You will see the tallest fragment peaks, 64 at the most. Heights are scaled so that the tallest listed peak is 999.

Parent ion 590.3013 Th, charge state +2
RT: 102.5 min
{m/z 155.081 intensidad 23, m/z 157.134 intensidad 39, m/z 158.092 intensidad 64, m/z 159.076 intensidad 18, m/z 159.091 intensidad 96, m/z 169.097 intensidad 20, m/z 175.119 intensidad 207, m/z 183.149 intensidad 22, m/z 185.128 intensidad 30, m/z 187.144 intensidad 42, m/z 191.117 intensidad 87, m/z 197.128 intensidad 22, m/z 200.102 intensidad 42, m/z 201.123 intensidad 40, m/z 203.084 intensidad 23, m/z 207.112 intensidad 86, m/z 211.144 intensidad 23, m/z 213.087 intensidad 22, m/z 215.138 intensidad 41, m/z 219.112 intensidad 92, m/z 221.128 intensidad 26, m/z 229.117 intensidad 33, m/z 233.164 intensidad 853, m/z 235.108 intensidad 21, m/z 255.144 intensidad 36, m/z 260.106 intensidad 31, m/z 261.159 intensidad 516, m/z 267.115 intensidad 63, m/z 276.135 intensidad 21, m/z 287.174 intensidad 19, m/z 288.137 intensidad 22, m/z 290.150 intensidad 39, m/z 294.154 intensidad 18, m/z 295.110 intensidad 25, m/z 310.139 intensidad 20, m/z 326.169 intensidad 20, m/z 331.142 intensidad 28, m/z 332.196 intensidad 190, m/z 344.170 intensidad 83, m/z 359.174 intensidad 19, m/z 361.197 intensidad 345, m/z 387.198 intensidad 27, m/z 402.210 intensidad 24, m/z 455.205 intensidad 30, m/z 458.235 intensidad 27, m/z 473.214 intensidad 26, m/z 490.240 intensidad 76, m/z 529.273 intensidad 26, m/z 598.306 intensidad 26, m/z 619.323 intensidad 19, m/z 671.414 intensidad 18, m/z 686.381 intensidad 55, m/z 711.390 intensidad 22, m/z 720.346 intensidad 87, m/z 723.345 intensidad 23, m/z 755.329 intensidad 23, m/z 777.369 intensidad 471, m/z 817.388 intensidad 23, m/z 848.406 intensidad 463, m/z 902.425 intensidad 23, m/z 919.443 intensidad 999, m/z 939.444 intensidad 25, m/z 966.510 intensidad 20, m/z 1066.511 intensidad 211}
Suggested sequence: IFAAGMVEWR (0.99)
Elemental formula: C55H82N14O13S | Matched intensity: 83% | Cleavages seen: 8 of 9 | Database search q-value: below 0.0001 | Observed mass: 1178.588 Da
Labelled peaks: y8 at 919.443, a2 at 233.164, b2 at 261.159, y6 at 777.369, y7 at 848.406, y2 at 361.197, y9 at 1066.511, y1 at 175.119, b3 at 332.196, imm(W) at 159.091, int. FA at 219.112, y5 at 720.346, int. FA-CO at 191.117, y2-NH3 at 344.170, y3 at 490.240, y1-NH3 at 158.092, int. AAG at 200.102, int. VE-CO at 201.123, int. FAA at 290.150, int. VE at 229.117, int. AGM at 260.106, int. AAGM at 331.142, y3-NH3 at 473.214, y8-NH3 at 902.425, int. GMV at 288.137, int. AGMV at 359.174

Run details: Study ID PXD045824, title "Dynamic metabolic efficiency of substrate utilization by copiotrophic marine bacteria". Species listed for the study: Alteromonas macleodii and Ruegeria pomeroyi DSS-3. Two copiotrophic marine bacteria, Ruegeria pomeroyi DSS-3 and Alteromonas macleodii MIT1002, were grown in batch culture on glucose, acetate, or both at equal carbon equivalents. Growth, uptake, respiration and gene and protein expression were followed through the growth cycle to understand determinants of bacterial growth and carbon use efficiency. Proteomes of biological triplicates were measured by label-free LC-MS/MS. Experimental condition: strain: DSS-3; material: cells; medium: acetate. Cleaved with trypsin. The measurements were made on Orbitrap Fusion.